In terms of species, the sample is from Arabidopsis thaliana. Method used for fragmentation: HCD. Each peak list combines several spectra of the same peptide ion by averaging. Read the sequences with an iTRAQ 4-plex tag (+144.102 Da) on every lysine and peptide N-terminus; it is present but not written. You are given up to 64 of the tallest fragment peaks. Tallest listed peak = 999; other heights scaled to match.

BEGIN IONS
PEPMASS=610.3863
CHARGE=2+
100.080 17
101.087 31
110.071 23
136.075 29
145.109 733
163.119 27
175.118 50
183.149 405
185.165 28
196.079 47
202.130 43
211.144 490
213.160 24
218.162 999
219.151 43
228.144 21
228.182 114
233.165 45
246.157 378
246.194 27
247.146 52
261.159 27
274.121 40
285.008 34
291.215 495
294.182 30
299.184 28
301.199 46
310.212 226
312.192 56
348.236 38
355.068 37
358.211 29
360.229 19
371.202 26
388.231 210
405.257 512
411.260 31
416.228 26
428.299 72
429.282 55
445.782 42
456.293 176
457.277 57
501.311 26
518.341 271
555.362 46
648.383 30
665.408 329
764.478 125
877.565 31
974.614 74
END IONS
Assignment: TPLVFLNK (secure)
Calculated mass: 1218.7580 Da | Share of listed intensity explained: 86% | Species: Arabidopsis thaliana | Residues the ladder does not order: none
Assignments: a1+ = 218.162 | cleaved tag = 145.109 | y2+ = 405.257 | y1+ = 291.215 | int. PL = 211.144 | int. PL-CO = 183.149 | b1+ = 246.157 | y4+ = 665.408 | y3+ = 518.341 | int. PLV = 310.212 | y2-NH3+ = 388.231 | b3+ = 456.293 | y5+ = 764.478 | y7+ = 974.614 | a3+ = 428.299 | int. PLVF = 457.277 | int. VF = 247.146 | b4+ = 555.362 | int. FL-CO = 233.165 | int. VF-CO = 219.151 | y6+ = 877.565 | y4-NH3+ = 648.383 | int. LV-CO = 185.165 | int. FL = 261.159 | y3-NH3+ = 501.311 | int. LV = 213.160 | int. LVF = 360.229